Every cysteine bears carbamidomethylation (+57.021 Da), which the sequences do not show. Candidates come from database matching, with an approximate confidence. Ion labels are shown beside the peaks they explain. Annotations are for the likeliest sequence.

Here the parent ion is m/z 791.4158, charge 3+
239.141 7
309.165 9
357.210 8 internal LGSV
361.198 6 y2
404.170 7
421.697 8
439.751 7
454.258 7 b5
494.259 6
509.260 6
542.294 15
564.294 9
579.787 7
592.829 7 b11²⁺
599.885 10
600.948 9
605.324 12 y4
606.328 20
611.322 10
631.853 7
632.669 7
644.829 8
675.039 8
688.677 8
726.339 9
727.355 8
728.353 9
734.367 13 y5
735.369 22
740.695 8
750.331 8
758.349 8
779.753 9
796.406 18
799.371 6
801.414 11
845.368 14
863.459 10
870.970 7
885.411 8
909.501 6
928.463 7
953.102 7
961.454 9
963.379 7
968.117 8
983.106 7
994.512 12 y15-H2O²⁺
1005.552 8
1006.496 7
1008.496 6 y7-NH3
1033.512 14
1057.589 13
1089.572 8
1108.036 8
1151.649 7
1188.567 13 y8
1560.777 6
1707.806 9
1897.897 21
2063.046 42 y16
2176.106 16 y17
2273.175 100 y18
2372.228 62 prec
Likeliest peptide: VPLGSVIKCMVYYKEPFWR [0.90]
Mods: only the fixed ones; Chemical formula: C113H170N26O26S2; Matched intensity: 39%; Bond coverage: 8 of 18; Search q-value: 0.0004; Organism: Mus musculus; Stretches of unproven order: G4-S5, V6-V11, Y12-K14, P16-F17, W18-R19

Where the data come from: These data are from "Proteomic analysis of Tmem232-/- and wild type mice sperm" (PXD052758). In terms of species, the sample is from Mus musculus. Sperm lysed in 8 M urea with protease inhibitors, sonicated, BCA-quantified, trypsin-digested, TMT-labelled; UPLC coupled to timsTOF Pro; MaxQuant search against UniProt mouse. The sample: material: sperm from caudal epididymis; time: 8 weeks old; multiplexed genotypes: Tmem232 knockout and wild type. enzyme=trypsin. Tandem mass spectra were obtained on timsTOF Pro. Where isotope peaks gave a fragment's charge, it was converted to its singly charged m/z.